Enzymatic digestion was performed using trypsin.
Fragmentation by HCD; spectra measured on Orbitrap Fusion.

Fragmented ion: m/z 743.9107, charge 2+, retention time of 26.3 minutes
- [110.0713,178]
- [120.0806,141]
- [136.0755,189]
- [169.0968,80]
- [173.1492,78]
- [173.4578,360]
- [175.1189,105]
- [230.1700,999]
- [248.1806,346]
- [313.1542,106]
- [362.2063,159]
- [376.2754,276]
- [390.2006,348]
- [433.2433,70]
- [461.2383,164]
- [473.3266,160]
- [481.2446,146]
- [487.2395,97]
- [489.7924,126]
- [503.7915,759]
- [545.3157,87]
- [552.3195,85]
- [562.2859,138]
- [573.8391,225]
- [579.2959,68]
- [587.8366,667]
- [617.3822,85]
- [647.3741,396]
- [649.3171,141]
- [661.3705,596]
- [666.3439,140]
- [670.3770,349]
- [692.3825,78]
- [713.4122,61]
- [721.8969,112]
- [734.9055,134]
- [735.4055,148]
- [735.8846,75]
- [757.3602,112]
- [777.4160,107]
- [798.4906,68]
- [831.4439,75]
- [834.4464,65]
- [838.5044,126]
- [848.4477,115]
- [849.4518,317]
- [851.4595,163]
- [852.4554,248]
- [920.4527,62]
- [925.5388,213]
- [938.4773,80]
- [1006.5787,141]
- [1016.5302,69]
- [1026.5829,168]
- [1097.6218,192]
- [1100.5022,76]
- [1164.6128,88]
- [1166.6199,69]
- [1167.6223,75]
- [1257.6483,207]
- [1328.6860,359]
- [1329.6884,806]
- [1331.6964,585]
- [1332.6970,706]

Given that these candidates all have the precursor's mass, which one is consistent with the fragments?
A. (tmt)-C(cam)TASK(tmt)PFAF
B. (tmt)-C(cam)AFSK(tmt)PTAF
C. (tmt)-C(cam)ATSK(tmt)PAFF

Option C.

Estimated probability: 0.99
Interpreted peaks: 120.0806 imm(F), 230.1700 cleaved tag, 313.1542 y2, 362.2063 a1, 390.2006 b1, 433.2433 a2, 461.2383 b2, 481.2446 y4, 503.7915 b5^2, 552.3195 b6^2, 562.2859 b3, 587.8366 b7^2, 617.3822 ATSK(tmt) internal, 649.3171 b4, 661.3705 b8^2, 734.9055 p-H2O^2, 735.4055 p-H2O^2 M+1, 838.5044 y5, 925.5388 y6, 1006.5787 b5, 1026.5829 y7, 1097.6218 y8